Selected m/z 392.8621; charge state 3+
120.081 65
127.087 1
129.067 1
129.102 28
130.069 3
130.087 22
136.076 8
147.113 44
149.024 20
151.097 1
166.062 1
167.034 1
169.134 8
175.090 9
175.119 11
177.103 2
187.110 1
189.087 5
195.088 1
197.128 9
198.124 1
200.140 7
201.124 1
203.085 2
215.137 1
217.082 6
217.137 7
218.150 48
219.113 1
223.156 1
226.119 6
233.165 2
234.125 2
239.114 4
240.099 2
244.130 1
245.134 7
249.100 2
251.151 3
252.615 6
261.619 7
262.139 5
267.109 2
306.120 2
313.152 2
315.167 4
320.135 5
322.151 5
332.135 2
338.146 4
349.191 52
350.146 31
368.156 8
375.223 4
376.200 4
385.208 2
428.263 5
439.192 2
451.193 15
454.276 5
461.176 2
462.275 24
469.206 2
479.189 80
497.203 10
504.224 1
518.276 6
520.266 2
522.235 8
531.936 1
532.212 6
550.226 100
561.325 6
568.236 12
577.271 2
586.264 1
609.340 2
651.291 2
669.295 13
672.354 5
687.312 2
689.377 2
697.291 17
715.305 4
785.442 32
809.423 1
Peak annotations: F immonium 120.081; y1-H2O 129.102; y1-NH3 130.087; y1 147.113; int MA-CO 175.090; y2-H2O 200.140; y2-NH3 201.124; int MA 203.085; int LM-CO 217.137; y2 218.150; int AF 219.113; int TH 239.114; b4-H2O^2+ 240.099; int LM 245.134; int HE-H2O 249.100; int HE 267.109; int HEA-H2O 320.135; int HEA 338.146; y3 349.191; b3-H2O 350.146; b3 368.156; int THEA 439.192; y4 462.275; a4 469.206; b4-H2O 479.189; b4 497.203; b5-H2O 550.226; b5 568.236; y5 609.340; a6 687.312; b6-H2O 697.291; b6 715.305; y7 809.423
Interpretation: ETHEAFLMAK
Conf.: 99%
Other candidates: -
Mods: none | Chemical formula: C52H81N13O16S | Monoisotopic mass: 1175.5645 Da | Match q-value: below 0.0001 | Neutral mass: 1175.564 Da

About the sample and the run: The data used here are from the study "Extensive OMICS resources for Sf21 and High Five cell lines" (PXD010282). Organisms in this study: Spodoptera frugiperda and Trichoplusia ni. The sample: strain: High Five; material: cells; extract: tryptic peptides, high pH reversed-phase prefractionated; method: MaxQuant Andromeda peak list, HCD FTMS. Proteolysis was carried out with trypsin. Fragments with a clear isotope pattern were recalculated as singly charged ions.